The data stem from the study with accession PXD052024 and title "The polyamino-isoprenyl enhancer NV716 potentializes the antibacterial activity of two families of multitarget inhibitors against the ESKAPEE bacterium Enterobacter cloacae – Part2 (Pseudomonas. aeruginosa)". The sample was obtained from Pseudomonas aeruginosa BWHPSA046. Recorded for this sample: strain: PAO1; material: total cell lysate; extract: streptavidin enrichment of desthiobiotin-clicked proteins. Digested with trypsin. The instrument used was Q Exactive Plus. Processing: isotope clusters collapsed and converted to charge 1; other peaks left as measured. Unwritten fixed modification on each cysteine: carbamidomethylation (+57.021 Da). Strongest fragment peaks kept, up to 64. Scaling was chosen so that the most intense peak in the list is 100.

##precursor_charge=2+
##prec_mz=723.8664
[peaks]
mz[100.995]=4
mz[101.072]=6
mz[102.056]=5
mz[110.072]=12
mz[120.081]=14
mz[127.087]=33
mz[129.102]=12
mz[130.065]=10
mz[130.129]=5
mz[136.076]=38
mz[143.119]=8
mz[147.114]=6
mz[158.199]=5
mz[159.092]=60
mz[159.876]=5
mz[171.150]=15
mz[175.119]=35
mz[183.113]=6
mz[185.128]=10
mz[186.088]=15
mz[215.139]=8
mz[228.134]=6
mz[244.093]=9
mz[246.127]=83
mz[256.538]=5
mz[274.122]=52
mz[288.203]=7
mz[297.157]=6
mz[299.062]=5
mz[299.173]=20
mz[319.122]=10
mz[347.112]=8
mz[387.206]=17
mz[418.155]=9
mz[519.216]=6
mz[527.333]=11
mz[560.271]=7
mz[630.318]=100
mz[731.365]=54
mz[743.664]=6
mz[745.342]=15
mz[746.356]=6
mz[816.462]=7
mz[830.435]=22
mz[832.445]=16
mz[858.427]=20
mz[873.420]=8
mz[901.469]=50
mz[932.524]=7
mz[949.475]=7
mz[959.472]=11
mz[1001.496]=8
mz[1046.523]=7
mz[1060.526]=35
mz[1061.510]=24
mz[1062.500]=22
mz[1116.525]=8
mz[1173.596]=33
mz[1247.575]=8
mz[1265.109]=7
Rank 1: CILTTLDPATGER
Match confidence: 99%
Next best: n/a
PTMs: only the fixed ones
Elemental formula: C60H103N17O22S
Error: -0.1 ppm
Matched intensity: 39%
Cleavages seen: 7 of 12
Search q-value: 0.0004
Residues the ladder does not order: C1-I2, P8-E12
Fragment annotation: 102.056 (imm(E)); 175.119 (y1); 246.127 (a2); 274.122 (b2); 387.206 (b3); 630.318 (y6); 745.342 (y7); 858.427 (y8); 959.472 (y9); 1060.526 (y10); 1173.596 (y11)